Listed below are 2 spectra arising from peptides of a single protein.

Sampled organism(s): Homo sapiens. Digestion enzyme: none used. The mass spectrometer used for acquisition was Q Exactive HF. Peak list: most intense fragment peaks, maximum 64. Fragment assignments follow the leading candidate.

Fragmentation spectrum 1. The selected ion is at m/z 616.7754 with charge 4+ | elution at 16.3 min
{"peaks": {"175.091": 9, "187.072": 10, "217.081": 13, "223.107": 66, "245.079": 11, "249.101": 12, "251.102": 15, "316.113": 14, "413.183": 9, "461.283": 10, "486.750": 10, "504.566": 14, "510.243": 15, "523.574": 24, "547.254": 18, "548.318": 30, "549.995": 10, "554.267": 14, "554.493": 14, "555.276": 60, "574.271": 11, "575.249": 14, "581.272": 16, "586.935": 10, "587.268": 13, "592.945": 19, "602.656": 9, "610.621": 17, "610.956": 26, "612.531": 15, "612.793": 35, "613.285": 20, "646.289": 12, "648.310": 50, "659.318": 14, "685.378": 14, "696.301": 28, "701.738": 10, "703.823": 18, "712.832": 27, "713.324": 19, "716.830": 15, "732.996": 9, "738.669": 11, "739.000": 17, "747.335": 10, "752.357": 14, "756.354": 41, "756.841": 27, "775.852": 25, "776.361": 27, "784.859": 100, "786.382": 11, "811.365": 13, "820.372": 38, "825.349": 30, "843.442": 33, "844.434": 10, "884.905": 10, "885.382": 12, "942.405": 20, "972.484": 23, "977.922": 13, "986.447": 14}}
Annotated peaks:
461.283,y(4)
548.318,y(5)
685.378,y(6)
843.442,y(8)
972.484,y(9)
486.750,y(9)++
555.276,y(10)++
612.793,y(11)++
648.310,y(12)++
712.832,y(13)++
756.354,y(14)++
504.566,y(14)+++
784.859,y(15)++
523.574,y(15)+++
820.372,y(16)++
547.254,y(16)+++
884.905,y(17)++
942.405,y(18)++
977.922,y(19)++
738.669,y(21)+++
251.102,b(2)
510.243,b(4)
581.272,b(5)
696.301,b(6)
825.349,b(7)
413.183,b(7)++
703.823,y(13)-H2O++
747.335,y(14)-H2O++
775.852,y(15)-H2O++
776.361,y(15)-NH3++
811.365,y(16)-H2O++
223.107,a(2)
612.531,parent-NH3++++
187.072,int AD
217.081,int SE
245.079,int DE
316.113,int ADE
613.285,y(11)++ isotope
713.324,y(13)++ isotope
739.000,y(21)+++ isotope
844.434,y(8) isotope
Suggested sequence: SYKMADEAGSEADHEGTHSTKRG (very high, 99%)

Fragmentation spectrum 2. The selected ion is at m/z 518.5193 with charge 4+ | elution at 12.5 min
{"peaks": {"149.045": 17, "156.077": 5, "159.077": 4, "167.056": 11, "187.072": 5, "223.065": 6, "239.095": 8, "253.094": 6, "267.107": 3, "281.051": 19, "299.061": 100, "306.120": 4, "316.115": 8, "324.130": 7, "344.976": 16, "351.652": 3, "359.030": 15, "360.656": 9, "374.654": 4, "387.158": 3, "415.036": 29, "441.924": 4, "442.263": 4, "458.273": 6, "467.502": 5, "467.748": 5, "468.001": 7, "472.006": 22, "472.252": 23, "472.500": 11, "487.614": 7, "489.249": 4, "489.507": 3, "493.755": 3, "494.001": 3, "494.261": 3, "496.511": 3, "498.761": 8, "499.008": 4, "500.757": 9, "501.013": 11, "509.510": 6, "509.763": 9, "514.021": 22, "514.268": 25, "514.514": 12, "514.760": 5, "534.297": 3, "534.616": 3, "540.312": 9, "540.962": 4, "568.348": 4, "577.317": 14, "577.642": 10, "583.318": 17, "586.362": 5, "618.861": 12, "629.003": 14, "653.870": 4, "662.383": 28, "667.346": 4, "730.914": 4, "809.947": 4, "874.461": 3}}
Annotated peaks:
458.273,y(4)
586.362,y(5)
568.348,y(10)++
618.861,y(11)++
662.383,y(12)++
441.924,y(12)+++
730.914,y(13)++
487.614,y(13)+++
809.947,y(15)++
540.312,y(15)+++
874.461,y(16)++
583.318,y(16)+++
629.003,y(17)+++
472.006,y(17)++++
667.346,y(18)+++
500.757,y(18)++++
187.072,b(2)
324.130,b(3)
306.120,b(6)++
374.654,b(7)++
653.870,y(12)-NH3++
159.077,a(2)
514.021,parent-H2O++++
514.268,parent-NH3++++
442.263,y(12)+++ isotope
472.252,y(17)++++ isotope
472.500,y(17)++++ 2nd isotope
501.013,y(18)++++ isotope
514.514,parent-NH3++++ isotope
514.760,parent-NH3++++ 2nd isotope
Suggested sequence: ADHEGTHSTKRGHAKSRPV (very high, 99%)

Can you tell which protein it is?
Fibrinogen alpha chain (FGA, P02671).

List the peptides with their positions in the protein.
SYKMADEAGSEADHEGTHSTKRG (600-622), ADHEGTHSTKRGHAKSRPV (611-629).

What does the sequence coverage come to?
Covered: 30 of 866 residues = 3%.